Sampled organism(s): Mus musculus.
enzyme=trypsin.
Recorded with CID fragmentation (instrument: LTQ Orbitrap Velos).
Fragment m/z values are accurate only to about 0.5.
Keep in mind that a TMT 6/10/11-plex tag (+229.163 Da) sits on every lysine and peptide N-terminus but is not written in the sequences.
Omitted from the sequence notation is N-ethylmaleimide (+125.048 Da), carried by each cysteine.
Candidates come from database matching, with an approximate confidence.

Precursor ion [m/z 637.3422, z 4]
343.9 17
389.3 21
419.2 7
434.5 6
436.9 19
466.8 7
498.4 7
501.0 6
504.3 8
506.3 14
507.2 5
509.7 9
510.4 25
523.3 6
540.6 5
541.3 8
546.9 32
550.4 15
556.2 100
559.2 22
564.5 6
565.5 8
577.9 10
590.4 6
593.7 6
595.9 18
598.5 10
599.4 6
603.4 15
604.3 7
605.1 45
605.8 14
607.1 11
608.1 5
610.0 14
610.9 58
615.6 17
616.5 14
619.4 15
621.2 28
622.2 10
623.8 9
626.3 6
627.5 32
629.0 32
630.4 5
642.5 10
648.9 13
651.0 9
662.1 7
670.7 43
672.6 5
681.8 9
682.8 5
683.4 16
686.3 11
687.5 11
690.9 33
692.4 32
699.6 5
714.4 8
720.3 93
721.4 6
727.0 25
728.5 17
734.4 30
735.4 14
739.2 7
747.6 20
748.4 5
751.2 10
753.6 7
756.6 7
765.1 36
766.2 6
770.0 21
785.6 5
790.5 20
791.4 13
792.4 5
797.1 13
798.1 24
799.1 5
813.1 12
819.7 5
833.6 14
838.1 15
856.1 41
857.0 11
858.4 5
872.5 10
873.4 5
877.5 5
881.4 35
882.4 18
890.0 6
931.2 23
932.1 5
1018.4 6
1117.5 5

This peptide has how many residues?
18 residues.

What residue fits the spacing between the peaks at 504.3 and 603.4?
A residue mass of 99.1, that of valine (V), matches the observed gap of 99.1.

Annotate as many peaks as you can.
389.3,y3 +TLR
504.3,y4 +D
603.4,y5 +V
734.4,y6 +M
881.4,y7 +F
1018.4,y8 +H
623.8,y10++ +PM
838.1,y12++ +KA
931.2,y14++ +AD
621.2,y14+++
686.3,b4
343.9,b4++
872.5,b6 +AD
436.9,b6++
699.6,b9++ +KAP
765.1,b10++ +M
833.6,b11++ +H
556.2,b11+++
605.1,b12+++ +F
720.3,b15+++ +MVD
604.3,y5 iso1
735.4,y6 iso1
873.4,b6 iso1
882.4,y7 iso1

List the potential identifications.
RANDADKAPMHFMVDTLR (confidence 99%)

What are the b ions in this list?
b4, b6, b9, b10, b11, b12 and b15.

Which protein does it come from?
Serine hydrolase-like protein (Serhl, Q9EPB5), residues 249 to 266.

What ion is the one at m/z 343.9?
Peak m/z 343.9 -> b4++: the first 4 residues (RAND), charge 2+.